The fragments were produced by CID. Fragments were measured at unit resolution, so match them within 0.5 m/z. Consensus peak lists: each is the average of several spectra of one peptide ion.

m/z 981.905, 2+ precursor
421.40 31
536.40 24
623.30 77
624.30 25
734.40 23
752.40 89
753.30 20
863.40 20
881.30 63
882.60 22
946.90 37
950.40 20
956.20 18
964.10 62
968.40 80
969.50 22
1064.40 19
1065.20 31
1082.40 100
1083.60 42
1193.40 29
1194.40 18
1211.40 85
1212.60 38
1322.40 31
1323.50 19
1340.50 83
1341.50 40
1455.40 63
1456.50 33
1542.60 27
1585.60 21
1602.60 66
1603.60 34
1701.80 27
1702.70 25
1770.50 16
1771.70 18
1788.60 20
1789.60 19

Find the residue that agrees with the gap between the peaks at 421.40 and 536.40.
A residue mass of 115.03, that of aspartate (D), matches the observed gap of 115.00.

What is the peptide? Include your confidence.
TC(+57.02)VFDEENSEESDFVR
Assignment confidence: high, 99%

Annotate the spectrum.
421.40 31 y3
536.40 24 y4
623.30 77 y5 or b5
624.30 25 ?
734.40 23 b6-H2O or y6-H2O
752.40 89 y6 or b6
753.30 20 ?
863.40 20 b7-H2O or y7-H2O
881.30 63 y7 or b7
882.60 22 ?
946.90 37 ?
950.40 20 y8-H2O
956.20 18 ?
964.10 62 ?
968.40 80 y8
969.50 22 y8 M+1
1064.40 19 b9-H2O or y9-H2O
1065.20 31 ?
1082.40 100 y9 or b9
1083.60 42 ?
1193.40 29 b10-H2O or y10-H2O
1194.40 18 ?
1211.40 85 y10 or b10
1212.60 38 ?
1322.40 31 b11-H2O
1323.50 19 ?
1340.50 83 y11
1341.50 40 y11 M+1
1455.40 63 y12
1456.50 33 y12 M+1
1542.60 27 b13
1585.60 21 y13-NH3
1602.60 66 y13
1603.60 34 y13 M+1
1701.80 27 y14
1702.70 25 y14 M+1
1770.50 16 b15-H2O
1771.70 18 ?
1788.60 20 b15
1789.60 19 b15 M+1

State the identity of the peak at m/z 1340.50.
The ion observed at m/z 1340.50 is y11. It represents the last 11 residues (EENSEESDFVR), charge 1+.

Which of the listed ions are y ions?
y3, y4, y8, y11, y12, y13 and y14.

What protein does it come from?
Vacuolar protein sorting/targeting protein 10 (vps10, O42930), residues 1214 to 1229.